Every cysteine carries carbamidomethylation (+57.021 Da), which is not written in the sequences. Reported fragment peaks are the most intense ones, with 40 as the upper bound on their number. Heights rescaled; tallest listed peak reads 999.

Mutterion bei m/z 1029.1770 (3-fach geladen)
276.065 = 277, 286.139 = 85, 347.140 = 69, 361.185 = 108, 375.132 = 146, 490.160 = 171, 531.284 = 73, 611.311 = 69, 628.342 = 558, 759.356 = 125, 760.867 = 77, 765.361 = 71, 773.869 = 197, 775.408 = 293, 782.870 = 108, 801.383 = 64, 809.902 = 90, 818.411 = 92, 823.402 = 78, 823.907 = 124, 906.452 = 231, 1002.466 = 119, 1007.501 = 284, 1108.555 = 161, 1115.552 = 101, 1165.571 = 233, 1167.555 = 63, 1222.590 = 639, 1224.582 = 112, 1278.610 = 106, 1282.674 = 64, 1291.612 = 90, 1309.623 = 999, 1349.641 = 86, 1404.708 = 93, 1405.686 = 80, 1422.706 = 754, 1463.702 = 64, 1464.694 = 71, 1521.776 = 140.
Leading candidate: CDVDIRKDLYANTVLSGGTTMFPGIADR [confident, 99%]
Formula: C132H213N37O44S2
Monoisotopic mass: 3084.5009 Da
Share of listed intensity explained: 90%
Bonds covered: 21 of 27
Order not shown by the fragments: C1-D2, I5-R6, K7-D8, G24-I25, A26-R28
Peak identities:
  1309.62 y13
  1422.71 y14
  1222.59 y12
  628.34 y6
  775.41 y7
  1007.50 y9
  276.07 b2
  1165.57 y11
  906.45 y8
  773.87 b13-18^2
  490.16 b4
  1108.56 y10
  375.13 b3
  1521.78 y15
  759.36 b6
  823.91 b14-17^2
  1002.47 b8
  361.19 y3
  782.87 b13^2
  1278.61 b10
  1115.55 b9
  1404.71 y14-18
  1291.61 y13-18
  1349.64 b11
  1405.69 y14-17
  823.40 b14-18^2
  531.28 y5
  1464.69 b12 isotope
  347.14 a3
  611.31 y6-17
  1463.70 b12

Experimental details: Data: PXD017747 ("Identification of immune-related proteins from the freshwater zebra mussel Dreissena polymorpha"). The sample comes from Dreissena polymorpha. Hemolymph centrifuged into hemocytes (Tri-reagent extraction) and plasma (acetone precipitation); short SDS-PAGE migration, single band, trypsin digestion; nanoLC C18 90 min gradient, Q Exactive HF data-dependent Top20, spectral counting. The protease used was trypsin. Instrument = Q Exactive HF.